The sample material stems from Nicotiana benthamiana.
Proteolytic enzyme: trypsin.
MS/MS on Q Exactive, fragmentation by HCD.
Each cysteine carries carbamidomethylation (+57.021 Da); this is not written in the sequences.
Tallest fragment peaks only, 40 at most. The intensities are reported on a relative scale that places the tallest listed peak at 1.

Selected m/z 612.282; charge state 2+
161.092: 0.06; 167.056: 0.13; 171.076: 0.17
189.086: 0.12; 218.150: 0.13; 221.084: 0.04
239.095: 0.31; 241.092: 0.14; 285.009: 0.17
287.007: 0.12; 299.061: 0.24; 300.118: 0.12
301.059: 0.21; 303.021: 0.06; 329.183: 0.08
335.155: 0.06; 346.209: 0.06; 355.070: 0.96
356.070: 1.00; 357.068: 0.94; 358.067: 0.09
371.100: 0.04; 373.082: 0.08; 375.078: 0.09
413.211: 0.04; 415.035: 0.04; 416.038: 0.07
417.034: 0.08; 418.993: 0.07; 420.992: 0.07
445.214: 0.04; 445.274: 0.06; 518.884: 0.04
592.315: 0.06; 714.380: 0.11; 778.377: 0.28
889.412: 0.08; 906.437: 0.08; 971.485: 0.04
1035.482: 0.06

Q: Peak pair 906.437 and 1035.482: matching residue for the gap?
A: The interval measures 129.045 and matches glutamate (E), residue mass 129.043.

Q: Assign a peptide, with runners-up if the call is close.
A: STEQGEM[Oxidation]VQAK (firm)

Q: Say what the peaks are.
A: y(2) = 218.15, y(3) = 346.21, y(4) = 445.27, y(5) = 592.32, y(7) = 778.38, y(8) = 906.44, y(9) = 1035.48, b(2) = 189.09, y(3)-NH3 = 329.18, y(7)-CH4SO = 714.38, y(8)-NH3 = 889.41, y(8)-NH3^2 = 445.21, y(9)-CH4SO = 971.49, b(2)-H2O = 171.08, b(3)-H2O = 300.12, a(2) = 161.09

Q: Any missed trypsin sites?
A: No missed cleavages.